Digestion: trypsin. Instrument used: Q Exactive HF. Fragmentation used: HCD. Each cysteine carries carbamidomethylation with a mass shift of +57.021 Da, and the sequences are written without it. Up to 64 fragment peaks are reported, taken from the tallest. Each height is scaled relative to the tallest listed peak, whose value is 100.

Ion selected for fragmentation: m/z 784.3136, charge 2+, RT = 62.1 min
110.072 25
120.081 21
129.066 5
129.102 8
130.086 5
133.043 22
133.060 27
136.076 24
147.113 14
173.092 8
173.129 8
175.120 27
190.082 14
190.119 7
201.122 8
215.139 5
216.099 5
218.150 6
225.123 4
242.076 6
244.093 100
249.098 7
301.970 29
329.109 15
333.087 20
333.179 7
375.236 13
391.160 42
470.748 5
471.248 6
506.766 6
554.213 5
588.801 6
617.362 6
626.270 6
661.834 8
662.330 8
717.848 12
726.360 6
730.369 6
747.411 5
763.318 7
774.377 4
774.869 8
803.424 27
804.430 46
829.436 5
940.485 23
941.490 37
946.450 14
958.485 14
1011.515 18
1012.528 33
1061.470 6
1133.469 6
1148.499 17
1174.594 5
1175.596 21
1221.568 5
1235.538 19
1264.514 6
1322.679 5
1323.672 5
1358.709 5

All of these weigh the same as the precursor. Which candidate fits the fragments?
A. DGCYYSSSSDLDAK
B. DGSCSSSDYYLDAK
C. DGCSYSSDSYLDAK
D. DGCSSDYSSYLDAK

D; DGCSSDYSSYLDAK. Ion matches (b and y): 5 for A, 5 for B, 6 for C and 8 for D.

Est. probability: 0.99
Assignments: 129.102 = y1-H2O | 130.086 = y1-NH3 | 133.043 = immonium C(cam) | 136.076 = immonium Y | 147.113 = y1 | 201.122 = y2-NH3 | 218.150 = y2 | 333.087 = b3 | 333.179 = y3 | 946.450 = y8 | 1061.470 = y9 | 1148.499 = y10 | 1235.538 = y11
Probably mixed in: DQFYAHGEIESIR (2+), giving 175.120 = y1 | 244.093 = b2 | 375.236 = y3 | 391.160 = b3 | 617.362 = y5 | 803.424 = y7 | 940.485 = y8 | 1011.515 = y9